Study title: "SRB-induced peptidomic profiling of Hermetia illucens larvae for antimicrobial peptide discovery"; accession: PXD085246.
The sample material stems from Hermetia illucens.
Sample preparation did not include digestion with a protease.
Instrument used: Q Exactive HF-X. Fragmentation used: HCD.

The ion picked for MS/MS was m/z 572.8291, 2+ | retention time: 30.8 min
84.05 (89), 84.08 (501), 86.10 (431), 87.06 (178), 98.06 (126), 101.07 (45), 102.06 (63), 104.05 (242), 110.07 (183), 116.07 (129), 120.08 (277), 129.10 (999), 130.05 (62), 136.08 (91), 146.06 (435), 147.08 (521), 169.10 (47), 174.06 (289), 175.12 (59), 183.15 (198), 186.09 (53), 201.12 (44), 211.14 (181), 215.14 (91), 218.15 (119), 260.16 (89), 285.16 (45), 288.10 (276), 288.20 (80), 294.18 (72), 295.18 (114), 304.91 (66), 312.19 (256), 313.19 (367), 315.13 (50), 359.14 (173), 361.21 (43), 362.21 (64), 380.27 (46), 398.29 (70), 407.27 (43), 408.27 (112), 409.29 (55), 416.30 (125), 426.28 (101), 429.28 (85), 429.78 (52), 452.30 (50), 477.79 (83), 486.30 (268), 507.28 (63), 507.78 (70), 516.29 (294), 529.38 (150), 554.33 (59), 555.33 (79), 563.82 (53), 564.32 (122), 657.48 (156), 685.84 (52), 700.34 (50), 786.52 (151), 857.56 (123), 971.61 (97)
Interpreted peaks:
84.05  immonium E-H2O
84.08  immonium K-NH3
86.10  immonium L/I
87.06  immonium N
102.06  immonium E
104.05  immonium M
146.06  a1
174.06  b1
288.10  b2
288.20  y2
315.13  internal NAE
359.14  b3
398.29  y3-H2O
416.30  y3
429.28  y7 2+
477.79  y8-NH3 2+
486.30  y8 2+
507.28  b8 2+
529.38  y4
563.82  prec-H2O 2+
564.32  prec-NH3 2+
657.48  y5
786.52  y6
857.56  y7
971.61  y8
Proposed sequence: [Acetyl]-MNAEKLKRL
Confidence: very strong, 99%
Calculated mass: 1143.6434 Da
Cleavages seen: 8 of 8
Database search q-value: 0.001
From protein: Transcription factor BTF3 (HERILL_LOCUS14115, A0A7R8V2N4)
Residues: 1-9
Protein's organism: Hermetia illucens
Precursor neutral mass: 1143.644 Da
Order not fixed by the main ion series: none